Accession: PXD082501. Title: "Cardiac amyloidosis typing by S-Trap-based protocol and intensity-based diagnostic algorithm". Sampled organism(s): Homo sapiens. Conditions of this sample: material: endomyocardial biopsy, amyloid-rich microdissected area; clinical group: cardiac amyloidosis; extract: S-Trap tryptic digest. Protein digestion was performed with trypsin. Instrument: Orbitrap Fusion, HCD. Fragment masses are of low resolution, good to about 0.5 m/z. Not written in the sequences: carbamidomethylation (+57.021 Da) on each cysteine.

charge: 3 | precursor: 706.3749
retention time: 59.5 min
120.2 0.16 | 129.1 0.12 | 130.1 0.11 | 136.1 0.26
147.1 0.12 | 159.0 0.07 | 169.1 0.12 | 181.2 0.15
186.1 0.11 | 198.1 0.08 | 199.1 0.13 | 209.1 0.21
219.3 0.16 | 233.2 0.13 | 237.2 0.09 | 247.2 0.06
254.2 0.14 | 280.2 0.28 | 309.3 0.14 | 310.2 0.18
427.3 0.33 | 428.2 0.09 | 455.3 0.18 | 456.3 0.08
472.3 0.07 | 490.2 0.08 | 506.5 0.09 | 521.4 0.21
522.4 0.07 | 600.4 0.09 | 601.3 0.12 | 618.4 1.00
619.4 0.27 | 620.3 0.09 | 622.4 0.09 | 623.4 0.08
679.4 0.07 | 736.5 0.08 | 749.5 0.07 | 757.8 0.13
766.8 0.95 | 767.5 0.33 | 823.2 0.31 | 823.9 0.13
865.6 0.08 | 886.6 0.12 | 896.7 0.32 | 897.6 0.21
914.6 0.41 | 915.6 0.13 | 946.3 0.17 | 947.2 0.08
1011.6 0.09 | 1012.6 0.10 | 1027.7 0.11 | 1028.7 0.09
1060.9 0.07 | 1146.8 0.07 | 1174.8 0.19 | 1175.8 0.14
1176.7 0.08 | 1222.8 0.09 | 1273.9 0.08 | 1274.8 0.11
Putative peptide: EPVFIPRPGITYEPPNYK (near certain, 99%)
Chemical formula: C101H149N23O27; Calculated monoisotopic mass: 2116.0993 Da; Precursor mass error: +1.7 ppm; Matched intensity: 48%; Bond coverage: 9 of 17; Observed mass: 2116.103 Da
Ion assignments:
  120.2 imm. F
  129.1 y1-18
  136.1 imm. Y
  147.1 y1
  199.1 a2
  209.1 b2-18
  310.2 y2
  455.3 b4-18
  506.5 y8^2
  521.4 y4
  522.4 y4 isotope
  600.4 y5-18
  601.3 y5-17
  618.4 y5
  619.4 y5 isotope
  766.8 y13^2
  823.2 y14^2
  896.7 y15^2
  946.3 y16^2
  1011.6 y8